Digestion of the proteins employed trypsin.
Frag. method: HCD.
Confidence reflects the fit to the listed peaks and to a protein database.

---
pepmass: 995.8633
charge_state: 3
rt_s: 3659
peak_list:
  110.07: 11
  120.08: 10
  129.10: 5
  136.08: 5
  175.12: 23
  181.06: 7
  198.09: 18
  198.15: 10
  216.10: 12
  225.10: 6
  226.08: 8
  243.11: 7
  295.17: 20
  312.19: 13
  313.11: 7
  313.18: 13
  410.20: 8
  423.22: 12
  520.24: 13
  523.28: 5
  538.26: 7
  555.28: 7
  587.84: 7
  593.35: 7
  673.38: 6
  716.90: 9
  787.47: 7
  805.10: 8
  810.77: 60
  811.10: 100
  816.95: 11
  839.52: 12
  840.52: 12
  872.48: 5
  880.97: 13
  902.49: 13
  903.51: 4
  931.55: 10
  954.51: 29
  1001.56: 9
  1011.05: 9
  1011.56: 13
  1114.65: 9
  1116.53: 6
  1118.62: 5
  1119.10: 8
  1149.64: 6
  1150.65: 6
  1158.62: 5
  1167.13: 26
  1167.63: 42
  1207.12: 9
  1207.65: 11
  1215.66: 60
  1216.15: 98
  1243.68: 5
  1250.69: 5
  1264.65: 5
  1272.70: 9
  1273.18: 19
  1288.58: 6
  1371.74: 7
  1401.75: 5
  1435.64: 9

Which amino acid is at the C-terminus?
Residue: arginine (R).

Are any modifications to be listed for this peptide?
None.

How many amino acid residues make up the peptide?
It contains 27 residues.

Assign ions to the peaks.
mz,ion
175.12,y1 +R
593.35,y5
931.55,y8 +PLQ
587.84,y10²⁺ +SR
673.38,y12²⁺ +GN
716.90,y13²⁺ +S
816.95,y15²⁺ +SL
880.97,y16²⁺ +Q
954.51,y17²⁺ +F
1011.05,y18²⁺ +I
1167.13,y21²⁺ +PSQ
1215.66,y22²⁺ +P
872.48,y16-NH3²⁺
1158.62,y21-NH3²⁺
1207.65,b11-H2O
410.20,int. PPSQ
523.28,int. PPSQI
110.07,H immonium
120.08,F immonium
1011.56,y18²⁺ isotope
1167.63,y21²⁺ isotope
1216.15,y22²⁺ isotope

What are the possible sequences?
  LLSQNPPSQIFQSLSGNSRPLQPLAHR (0.90)

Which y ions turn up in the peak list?
y1, y5, y8, y10, y12, y13, y15, y16, y17, y18, y21 and y22.